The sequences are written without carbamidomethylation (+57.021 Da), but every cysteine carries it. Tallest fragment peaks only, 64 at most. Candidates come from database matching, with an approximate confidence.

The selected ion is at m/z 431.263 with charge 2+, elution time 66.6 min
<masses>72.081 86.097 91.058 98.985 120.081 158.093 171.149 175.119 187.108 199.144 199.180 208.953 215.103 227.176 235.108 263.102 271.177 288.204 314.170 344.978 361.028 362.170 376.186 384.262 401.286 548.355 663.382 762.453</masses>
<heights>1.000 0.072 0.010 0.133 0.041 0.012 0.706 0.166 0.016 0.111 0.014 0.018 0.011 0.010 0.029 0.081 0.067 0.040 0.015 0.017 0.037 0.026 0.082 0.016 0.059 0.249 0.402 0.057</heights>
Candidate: VVDFLIR
Probability correct: 99%
Theoretical neutral mass: 860.5120 Da; Matched intensity: 94%; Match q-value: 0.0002; Residues whose order the peaks leave open: none
Ion assignments: 72.081 imm(V); 86.097 imm(L/I); 120.081 imm(F); 158.093 y1-NH3; 171.149 a2; 175.119 y1; 187.108 VD-CO internal; 199.144 b2; 199.180 LI-CO internal; 215.103 VD internal; 227.176 LI internal; 235.108 DF-CO internal; 263.102 DF internal; 271.177 y2-NH3; 288.204 y2; 314.170 b3; 362.170 VDF internal; 376.186 DFL internal; 384.262 y3-NH3; 401.286 y3; 548.355 y4; 663.382 y5; 762.453 y6

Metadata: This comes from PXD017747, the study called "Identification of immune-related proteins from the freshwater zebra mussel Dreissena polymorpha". The sample was obtained from Dreissena polymorpha. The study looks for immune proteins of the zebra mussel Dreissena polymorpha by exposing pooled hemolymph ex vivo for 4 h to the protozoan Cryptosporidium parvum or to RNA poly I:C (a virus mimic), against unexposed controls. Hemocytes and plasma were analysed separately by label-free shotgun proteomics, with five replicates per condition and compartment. Cleaved with trypsin. Which instrument? Q Exactive HF.